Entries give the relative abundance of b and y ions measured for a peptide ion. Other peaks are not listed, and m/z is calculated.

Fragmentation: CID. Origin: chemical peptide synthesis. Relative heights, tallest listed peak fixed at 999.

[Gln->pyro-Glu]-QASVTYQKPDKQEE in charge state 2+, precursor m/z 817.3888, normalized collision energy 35
270.108 80 b3
369.177 100 b4
405.162 70 y3
437.219 10 y7²⁺
470.225 509 b5
501.249 10 y8²⁺
533.257 240 y4
551.264 40 b10²⁺
582.780 80 y9²⁺
615.312 450 b11²⁺
633.288 400 b6
648.284 50 y5
679.341 200 b12²⁺
682.838 80 y11²⁺
726.354 330 y12²⁺
743.862 490 b13²⁺
745.336 999 y6
761.346 80 b7
873.431 549 y7
889.441 30 b8
986.494 40 b9
1001.490 130 y8
1101.521 350 b10
1164.553 270 y9
1229.616 280 b11
1265.601 220 y10
1357.675 40 b12

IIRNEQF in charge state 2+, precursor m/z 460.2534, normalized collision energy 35
166.086 380 y1
227.175 180 b2
294.145 80 y2
313.685 40 b5²⁺
347.169 20 y5²⁺
377.714 999 b6²⁺
383.277 80 b3
403.711 20 y6²⁺
423.187 10 y3
497.319 30 b4
537.230 40 y4
626.362 210 b5
693.331 500 y5
754.421 809 b6
806.416 50 y6

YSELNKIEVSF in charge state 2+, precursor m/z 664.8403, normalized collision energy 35
251.103 70 b2
253.118 769 y2
352.187 160 y3
361.708 100 y6²⁺
368.187 10 b6²⁺
380.145 90 b3
418.729 30 y7²⁺
475.271 50 y8²⁺
481.229 140 y4
489.251 40 b8²⁺
493.229 130 b4
538.785 250 b9²⁺
539.793 150 y9²⁺
582.301 919 b10²⁺
583.309 330 y10²⁺
594.313 70 y5
607.272 130 b5
722.408 100 y6
735.367 110 b6
836.451 280 y7
848.451 240 b7
949.535 140 y8
977.494 350 b8
1076.562 999 b9
1078.578 420 y9
1163.594 120 b10
1165.610 100 y10

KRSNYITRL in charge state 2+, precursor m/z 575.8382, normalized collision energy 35
285.203 125 b2
372.235 125 b3
486.278 125 b4
502.335 250 y4
510.291 999 b8²⁺
511.791 500 y8²⁺
649.342 62 b5
762.426 187 b6
779.441 125 y6
863.473 62 b7
866.473 500 y7

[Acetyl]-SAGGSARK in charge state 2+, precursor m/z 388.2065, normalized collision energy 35
147.113 30 y1
201.087 90 b2
258.108 100 b3
259.656 50 y5²⁺
288.167 460 y6²⁺
303.214 20 y2
315.130 140 b4
323.685 999 y7²⁺
374.251 100 y3
402.162 10 b5
461.283 150 y4
473.199 30 b6
518.305 240 y5
575.326 300 y6
629.300 90 b7
646.363 50 y7

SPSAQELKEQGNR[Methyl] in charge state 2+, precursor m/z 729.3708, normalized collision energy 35
272.124 30 b3
303.178 30 y2
343.161 70 b4
360.199 210 y3
429.743 50 y7²⁺
471.220 230 b5
485.746 10 b9²⁺
488.258 519 y4
494.265 30 y8²⁺
549.775 180 b10²⁺
558.294 80 y9²⁺
593.812 619 y10²⁺
600.262 310 b6
617.300 999 y5
635.307 20 b12²⁺
637.328 989 y11²⁺
685.855 430 y12²⁺
713.346 250 b7
745.395 759 y6
841.441 170 b8
858.479 769 y7
970.484 300 b9
987.522 749 y8
1098.543 250 b10
1115.580 350 y9
1155.564 50 b11
1186.617 190 y10
1269.607 70 b12
1273.650 160 y11